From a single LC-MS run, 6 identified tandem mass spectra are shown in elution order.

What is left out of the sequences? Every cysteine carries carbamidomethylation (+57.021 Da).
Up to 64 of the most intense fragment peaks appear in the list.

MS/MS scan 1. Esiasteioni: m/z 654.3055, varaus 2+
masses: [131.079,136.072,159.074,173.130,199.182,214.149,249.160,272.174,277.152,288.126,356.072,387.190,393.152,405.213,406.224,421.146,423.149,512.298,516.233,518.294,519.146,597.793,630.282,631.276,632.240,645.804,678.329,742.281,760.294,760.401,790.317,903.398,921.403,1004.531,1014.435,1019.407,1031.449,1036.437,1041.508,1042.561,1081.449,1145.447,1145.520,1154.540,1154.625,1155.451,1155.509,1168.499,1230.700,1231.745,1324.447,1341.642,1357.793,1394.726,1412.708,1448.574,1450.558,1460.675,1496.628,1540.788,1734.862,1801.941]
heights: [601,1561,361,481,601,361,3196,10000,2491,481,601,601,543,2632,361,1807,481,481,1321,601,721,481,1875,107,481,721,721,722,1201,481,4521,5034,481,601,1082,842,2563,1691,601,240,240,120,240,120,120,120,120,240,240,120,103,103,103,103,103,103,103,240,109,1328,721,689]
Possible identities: {"YLQLCNEDPR": "99%"}
Labelled peaks: 272.17 is y2; 903.40 is y7; 790.32 is y6; 249.16 is a2; 405.21 is b3; 1031.45 is y8; 277.15 is b2; 630.28 is y5; 1036.44 is b8; 516.23 is y4; 1014.44 is y8-NH3; 1019.41 is b8-NH3; 519.15 is internal-CNED; 645.80 is prec-NH3++; 678.33 is b5; 518.29 is b4; 921.40 is b7

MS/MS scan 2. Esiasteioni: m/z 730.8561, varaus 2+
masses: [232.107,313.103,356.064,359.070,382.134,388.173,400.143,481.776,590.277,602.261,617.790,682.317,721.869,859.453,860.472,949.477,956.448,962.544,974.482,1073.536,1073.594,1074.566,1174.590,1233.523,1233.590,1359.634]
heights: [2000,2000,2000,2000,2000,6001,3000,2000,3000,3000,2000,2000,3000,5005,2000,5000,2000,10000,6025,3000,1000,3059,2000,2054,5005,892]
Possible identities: {"INCVDGIVANEEK": "90%"}
Labelled peaks: 974.48 is y9; 388.17 is y3-NH3; 859.45 is y8; 1233.59 is y11; 590.28 is y5; 602.26 is b5; 1073.54 is y10

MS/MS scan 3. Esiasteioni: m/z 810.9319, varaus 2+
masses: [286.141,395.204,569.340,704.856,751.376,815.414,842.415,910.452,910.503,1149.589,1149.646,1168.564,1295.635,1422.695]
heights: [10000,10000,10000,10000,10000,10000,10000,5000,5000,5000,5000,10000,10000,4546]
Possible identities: {"VLIQDSTLELNYGR": "90%"}
Labelled peaks: 395.20 is y3; 569.34 is b5; 704.86 is y12++; 751.38 is y6; 1295.64 is y11

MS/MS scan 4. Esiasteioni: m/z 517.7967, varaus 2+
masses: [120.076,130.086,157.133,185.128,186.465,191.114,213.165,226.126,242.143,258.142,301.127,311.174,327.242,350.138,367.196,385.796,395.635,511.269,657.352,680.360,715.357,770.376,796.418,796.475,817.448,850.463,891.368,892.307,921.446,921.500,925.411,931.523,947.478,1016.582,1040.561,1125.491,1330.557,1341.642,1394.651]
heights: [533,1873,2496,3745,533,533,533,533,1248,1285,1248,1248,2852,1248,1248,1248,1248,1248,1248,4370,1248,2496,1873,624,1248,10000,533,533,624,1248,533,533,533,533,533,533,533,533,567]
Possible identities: {"LAGISFDIAK": "90%"}
Labelled peaks: 850.46 is y8; 680.36 is y6; 185.13 is b2; 157.13 is a2; 130.09 is y1-NH3; 258.14 is internal-GIS; 817.45 is b8; 921.50 is y9

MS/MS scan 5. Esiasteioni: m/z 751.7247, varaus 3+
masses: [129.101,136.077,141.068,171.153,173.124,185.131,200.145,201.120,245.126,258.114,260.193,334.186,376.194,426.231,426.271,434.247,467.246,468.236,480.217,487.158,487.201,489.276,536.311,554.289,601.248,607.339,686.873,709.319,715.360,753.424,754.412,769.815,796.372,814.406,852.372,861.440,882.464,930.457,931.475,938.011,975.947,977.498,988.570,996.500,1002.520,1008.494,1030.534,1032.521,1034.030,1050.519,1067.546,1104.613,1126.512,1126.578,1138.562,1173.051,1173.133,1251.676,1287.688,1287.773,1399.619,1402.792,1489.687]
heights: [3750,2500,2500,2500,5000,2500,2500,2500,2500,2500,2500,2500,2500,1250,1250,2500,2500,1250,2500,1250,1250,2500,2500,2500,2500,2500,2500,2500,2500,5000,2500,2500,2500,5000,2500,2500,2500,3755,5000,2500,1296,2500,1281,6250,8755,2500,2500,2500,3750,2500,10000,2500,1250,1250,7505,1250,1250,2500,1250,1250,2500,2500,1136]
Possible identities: {"KIEESASSVALAANEFATSLSK": "90%"}
Labelled peaks: 1067.55 is y10; 1002.52 is b10; 1138.56 is y11; 996.50 is y9; 753.42 is y7; 814.41 is b8-H2O; 931.48 is b9; 882.46 is y8; 1050.52 is y10-NH3; 1251.68 is y12

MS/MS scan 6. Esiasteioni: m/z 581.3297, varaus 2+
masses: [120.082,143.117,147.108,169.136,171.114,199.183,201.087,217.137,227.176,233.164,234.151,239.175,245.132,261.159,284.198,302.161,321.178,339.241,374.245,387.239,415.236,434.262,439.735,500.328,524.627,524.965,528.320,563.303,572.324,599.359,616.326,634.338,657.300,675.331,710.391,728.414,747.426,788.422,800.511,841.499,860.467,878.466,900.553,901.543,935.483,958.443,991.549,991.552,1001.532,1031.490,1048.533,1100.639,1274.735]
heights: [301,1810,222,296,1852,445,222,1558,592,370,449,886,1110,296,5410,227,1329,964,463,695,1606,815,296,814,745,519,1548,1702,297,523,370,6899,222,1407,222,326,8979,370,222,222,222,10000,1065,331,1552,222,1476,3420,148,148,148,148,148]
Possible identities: {"GLLMLAELSSK": "99%"}
Labelled peaks: 878.47 is y8; 747.43 is y7; 634.34 is y6; 284.20 is b3; 171.11 is b2; 143.12 is a2; 563.30 is y5; 415.24 is b4; 217.14 is internal-LM-CO; 528.32 is b5; 991.55 is y9; 321.18 is y3; 245.13 is internal-LM; 434.26 is y4; 500.33 is a5; 227.18 is internal-LL; 599.36 is b6; 616.33 is y6-H2O; 728.41 is b7; 572.32 is prec-H2O++; 439.74 is y8++; 201.09 is internal-AE; 710.39 is b7-H2O; 841.50 is b8; 860.47 is y8-H2O

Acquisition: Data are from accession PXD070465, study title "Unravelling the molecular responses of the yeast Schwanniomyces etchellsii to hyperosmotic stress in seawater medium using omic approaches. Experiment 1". Cells lysed, protein cleaned on 1D SDS-PAGE gel, trypsin digestion; nanoLC C18, 45 min gradient, TripleTOF 6600plus in SWATH mode, spectral library from gel slices. The sample: organism: Schwanniomyces etchellsii; strain: CECT 11406; material: yeast cells. Digestion: trypsin. Tandem mass spectra were obtained on TripleTOF 6600+.